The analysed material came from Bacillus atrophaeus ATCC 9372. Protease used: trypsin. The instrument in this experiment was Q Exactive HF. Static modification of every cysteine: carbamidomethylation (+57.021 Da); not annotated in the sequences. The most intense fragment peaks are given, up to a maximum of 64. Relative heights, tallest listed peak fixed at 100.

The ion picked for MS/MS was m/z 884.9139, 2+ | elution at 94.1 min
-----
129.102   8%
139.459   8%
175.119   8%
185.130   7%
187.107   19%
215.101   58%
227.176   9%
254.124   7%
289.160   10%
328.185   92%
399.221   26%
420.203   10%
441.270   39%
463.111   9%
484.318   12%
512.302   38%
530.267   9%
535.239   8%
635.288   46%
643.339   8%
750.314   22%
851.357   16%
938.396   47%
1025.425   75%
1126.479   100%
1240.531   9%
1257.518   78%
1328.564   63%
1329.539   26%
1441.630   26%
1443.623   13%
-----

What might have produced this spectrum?
DVILAMTSSTDSQMNR
Assignment confidence: confident
Alternatives: none found

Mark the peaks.
ion	m/z
y_1	175.12
a_2	187.11
b_2	215.10
int IL	227.18
y_2	289.16
b_3	328.19
y_3	420.20
b_4	441.27
b_5	512.30
y_5	635.29
b_6	643.34
y_6	750.31
y_7	851.36
y_8	938.40
y_9	1025.43
y_10	1126.48
y_11	1257.52
y_12	1328.56
y_13	1441.63

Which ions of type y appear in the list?
y1, y2, y3, y5, y6, y7, y8, y9, y10, y11, y12 and y13.

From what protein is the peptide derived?
Purine nucleoside phosphorylase DeoD-type (deoD, A0ABM5LY25), residues 102 to 117.

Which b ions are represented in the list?
b2, b3, b4, b5 and b6.

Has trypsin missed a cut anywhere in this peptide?
No missed sites.